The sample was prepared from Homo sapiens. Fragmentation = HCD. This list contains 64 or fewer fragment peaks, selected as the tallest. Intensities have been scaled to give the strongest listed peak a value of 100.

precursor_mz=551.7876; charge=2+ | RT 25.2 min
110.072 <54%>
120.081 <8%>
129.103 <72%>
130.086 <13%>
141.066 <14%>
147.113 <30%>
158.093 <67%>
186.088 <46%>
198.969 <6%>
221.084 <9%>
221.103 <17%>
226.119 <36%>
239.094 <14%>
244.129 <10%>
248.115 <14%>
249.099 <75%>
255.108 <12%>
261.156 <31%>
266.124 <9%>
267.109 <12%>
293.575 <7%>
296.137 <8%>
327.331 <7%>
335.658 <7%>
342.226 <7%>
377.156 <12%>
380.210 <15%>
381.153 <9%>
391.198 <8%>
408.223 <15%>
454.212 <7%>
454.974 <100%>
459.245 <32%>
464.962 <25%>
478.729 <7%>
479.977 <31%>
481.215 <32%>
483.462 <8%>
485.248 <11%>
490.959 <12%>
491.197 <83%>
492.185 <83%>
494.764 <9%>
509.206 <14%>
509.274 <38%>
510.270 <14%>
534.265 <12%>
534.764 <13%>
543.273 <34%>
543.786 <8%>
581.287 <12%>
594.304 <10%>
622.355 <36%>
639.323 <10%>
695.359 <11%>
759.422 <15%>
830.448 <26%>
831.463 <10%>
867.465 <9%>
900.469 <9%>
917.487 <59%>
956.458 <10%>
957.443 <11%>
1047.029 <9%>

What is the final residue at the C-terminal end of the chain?
Lysine (K).

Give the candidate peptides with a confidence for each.
NASAHLTFNK (firm)

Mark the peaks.
129.10 = y1-H2O, 158.09 = a2, 917.49 = y8, 110.07 = imm. H, 186.09 = b2, 509.27 = y4, 622.36 = y5, 543.27 = p-NH3^2, 481.22 = b5, 459.25 = y8^2, 261.16 = y2, 147.11 = y1, 830.45 = y7, 408.22 = y3, 380.21 = y6^2, 759.42 = y6, 130.09 = y1-NH3, 255.11 = b3-H2O, 695.36 = b7, 594.30 = b6, 956.46 = b9, 244.13 = y2-NH3, 494.76 = y9^2, 900.47 = y8-NH3, 296.14 = int(SAH), 120.08 = imm. F, 391.20 = y3-NH3, 478.73 = b9^2

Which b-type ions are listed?
b2, b5, b6, b7 and b9.

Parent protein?
Carbohydrate sulfotransferase 12 (CHST12, Q9NRB3), residues 209 to 218.

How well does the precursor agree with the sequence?
The mass error is +3.6 ppm, as the calculated m/z is 551.7856.